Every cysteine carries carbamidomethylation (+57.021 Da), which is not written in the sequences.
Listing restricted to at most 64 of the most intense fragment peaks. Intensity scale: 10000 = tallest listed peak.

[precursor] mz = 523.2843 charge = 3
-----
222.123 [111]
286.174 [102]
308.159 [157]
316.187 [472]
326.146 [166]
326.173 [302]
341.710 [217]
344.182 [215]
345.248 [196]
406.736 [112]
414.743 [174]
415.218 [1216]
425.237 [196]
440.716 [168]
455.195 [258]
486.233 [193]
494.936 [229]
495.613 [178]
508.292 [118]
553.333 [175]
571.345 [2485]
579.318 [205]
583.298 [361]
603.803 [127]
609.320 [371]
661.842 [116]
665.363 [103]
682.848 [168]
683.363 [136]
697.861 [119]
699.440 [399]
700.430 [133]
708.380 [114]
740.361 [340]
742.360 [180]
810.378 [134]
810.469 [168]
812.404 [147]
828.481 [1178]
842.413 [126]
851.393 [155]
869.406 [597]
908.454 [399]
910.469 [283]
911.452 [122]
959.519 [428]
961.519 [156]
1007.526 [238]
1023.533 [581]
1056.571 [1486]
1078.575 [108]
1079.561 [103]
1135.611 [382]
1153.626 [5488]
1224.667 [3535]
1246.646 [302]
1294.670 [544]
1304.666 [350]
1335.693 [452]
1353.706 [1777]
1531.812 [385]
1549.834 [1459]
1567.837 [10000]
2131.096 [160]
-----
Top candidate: K[+86.0368]EAPPMEKPEVVK (90%)
PTMs: hydroxyisobutyrylation on K1 | Formula: C70H118N16O22S | Calculated monoisotopic mass: 1566.8327 Da | Bonds covered: 10 of 12 | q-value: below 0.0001 | From protein: Small ribosomal subunit protein uS19 (Rps15, P62843) | Location: 65-77 | Species: Mus musculus | Measured neutral mass: 1566.831 Da
Ions assigned:
345.248: y3 +VVK
571.345: y5 +PE
286.174: y5^2+
699.440: y6 +K
828.481: y7 +E
414.743: y7^2+
959.519: y8 +M
1056.571: y9 +P
1153.626: y10 +P
1224.667: y11 +A
1353.706: y12 +E
344.182: b2 +K[+86.0368]E
415.218: b3 +A
609.320: b5 +PP
740.361: b6 +M
869.406: b7 +E
661.842: b11^2+
553.333: y5-18
341.710: y6-17^2+
810.469: y7-18
1135.611: y10-18
1335.693: y12-18
326.173: b2-18
851.393: b7-18
1304.666: b11-18
316.187: a2
1567.837: precursor
425.237: int. PEVV
455.195: int. PPME
486.233: int. PMEK

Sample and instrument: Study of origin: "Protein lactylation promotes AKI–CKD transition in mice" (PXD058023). Origin (species): Mus musculus. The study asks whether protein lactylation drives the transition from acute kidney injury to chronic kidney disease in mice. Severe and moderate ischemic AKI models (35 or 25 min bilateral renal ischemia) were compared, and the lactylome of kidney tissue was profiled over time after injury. Sample details: material: kidney. The proteins had been digested by trypsin. Instrument of acquisition: timsTOF Pro. These are deconvoluted peaks, so an ion of higher charge, the precursor included, can appear at its 1+ m/z.